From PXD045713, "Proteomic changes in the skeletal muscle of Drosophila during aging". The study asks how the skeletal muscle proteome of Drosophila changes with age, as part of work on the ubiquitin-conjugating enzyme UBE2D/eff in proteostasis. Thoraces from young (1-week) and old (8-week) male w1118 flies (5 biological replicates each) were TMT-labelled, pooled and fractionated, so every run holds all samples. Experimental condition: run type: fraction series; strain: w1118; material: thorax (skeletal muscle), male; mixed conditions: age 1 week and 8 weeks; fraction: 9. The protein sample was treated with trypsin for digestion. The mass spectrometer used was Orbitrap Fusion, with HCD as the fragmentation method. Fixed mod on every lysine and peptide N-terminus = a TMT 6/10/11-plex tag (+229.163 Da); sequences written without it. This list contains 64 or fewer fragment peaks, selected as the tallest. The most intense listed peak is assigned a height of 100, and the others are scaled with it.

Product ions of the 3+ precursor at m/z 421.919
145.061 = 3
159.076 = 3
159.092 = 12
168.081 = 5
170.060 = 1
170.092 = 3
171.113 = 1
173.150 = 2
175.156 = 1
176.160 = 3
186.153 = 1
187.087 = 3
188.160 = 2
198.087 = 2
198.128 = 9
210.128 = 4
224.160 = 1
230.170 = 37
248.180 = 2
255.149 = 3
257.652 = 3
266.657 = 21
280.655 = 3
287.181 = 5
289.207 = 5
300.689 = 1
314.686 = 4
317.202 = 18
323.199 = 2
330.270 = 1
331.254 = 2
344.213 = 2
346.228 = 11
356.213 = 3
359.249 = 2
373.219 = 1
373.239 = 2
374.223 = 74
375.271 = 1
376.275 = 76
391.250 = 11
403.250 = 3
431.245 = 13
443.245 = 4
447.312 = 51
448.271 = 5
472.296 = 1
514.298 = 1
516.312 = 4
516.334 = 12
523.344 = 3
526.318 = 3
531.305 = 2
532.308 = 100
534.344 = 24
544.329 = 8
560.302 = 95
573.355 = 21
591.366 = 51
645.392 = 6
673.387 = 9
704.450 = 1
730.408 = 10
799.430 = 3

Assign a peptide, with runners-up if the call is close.
SGWLGSAK 0.99

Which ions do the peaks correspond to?
376.275 = y1 | 447.312 = y2 | 224.160 = y2++ | 534.344 = y3 | 591.366 = y4 | 704.450 = y5 | 317.202 = b1 | 374.223 = b2 | 560.302 = b3 | 673.387 = b4 | 730.408 = b5 | 359.249 = y1-NH3 | 516.334 = y3-H2O | 573.355 = y4-H2O | 287.181 = y4-H2O++ | 344.213 = y5-NH3++ | 356.213 = b2-H2O | 799.430 = b6-H2O | 289.207 = a1 | 346.228 = a2 | 532.308 = a3 | 645.392 = a4 | 145.061 = int GS | 159.076 = int SA | 171.113 = int LG | 159.092 = imm(W) | 230.170 = whole tag

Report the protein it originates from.
Isoform F of Synapse-associated protein of 47 kDa (Sap47, Q960T2-4), residues 72 to 79 (not unique: other genes encoding it, 4).

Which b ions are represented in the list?
b1, b2, b3, b4 and b5.

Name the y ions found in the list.
y1, y2, y3, y4 and y5.